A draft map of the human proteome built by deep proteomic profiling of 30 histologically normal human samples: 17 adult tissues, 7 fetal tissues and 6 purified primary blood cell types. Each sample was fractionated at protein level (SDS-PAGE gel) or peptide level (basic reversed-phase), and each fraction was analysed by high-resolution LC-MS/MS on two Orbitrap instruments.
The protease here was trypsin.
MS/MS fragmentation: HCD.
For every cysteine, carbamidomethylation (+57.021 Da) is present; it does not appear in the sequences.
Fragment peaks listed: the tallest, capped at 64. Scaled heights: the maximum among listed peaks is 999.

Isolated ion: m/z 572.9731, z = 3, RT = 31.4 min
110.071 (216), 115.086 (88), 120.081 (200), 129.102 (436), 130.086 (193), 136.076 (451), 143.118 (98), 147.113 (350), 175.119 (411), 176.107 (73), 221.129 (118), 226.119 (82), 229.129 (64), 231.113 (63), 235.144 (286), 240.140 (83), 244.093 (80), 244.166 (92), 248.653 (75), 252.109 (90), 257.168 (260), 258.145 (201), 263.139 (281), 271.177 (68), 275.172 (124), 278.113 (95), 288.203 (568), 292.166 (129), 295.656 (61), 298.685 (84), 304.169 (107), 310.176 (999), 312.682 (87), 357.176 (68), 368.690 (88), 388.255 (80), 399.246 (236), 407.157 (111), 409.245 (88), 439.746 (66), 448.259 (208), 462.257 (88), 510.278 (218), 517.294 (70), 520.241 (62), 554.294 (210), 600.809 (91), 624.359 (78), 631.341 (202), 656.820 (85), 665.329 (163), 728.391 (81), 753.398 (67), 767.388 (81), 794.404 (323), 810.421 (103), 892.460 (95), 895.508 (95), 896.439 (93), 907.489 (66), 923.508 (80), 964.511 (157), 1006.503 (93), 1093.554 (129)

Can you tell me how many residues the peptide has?
14 residues in total.

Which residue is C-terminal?
Lysine (K)

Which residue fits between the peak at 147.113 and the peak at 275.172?
The spacing of 128.059 matches glutamine (Q), whose residue mass is 128.059.

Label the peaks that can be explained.
129.10: y(1)-H2O; 130.09: y(1)-NH3; 136.08: imm. Y; 147.11: y(1); 240.14: b(4)-NH3++; 248.65: b(4)++; 258.15: y(2)-NH3; 275.17: y(2); 304.17: b(5)-NH3++; 312.68: b(5)++; 357.18: NEL internal; 368.69: b(6)-NH3++; 388.26: y(3); 399.25: b(3); 407.16: YNE internal; 462.26: b(8)++; 517.29: y(4); 520.24: LYNE internal; 600.81: b(10)++; 624.36: b(5); 631.34: y(5); 656.82: b(11)-NH3++; 665.33: b(11)++; 753.40: b(6); 794.40: y(6); 810.42: b(7); 895.51: a(8); 907.49: y(7); 923.51: b(8); 964.51: y(8); 1093.55: y(9)

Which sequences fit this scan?
RKNPQEGLYNELQK (prob. 99%)

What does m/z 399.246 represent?
mz=399.246; ion=b(3); description=the first 3 residues (RKN), charge 1+

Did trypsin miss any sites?
The number of missed sites is 2: after R1 and K2.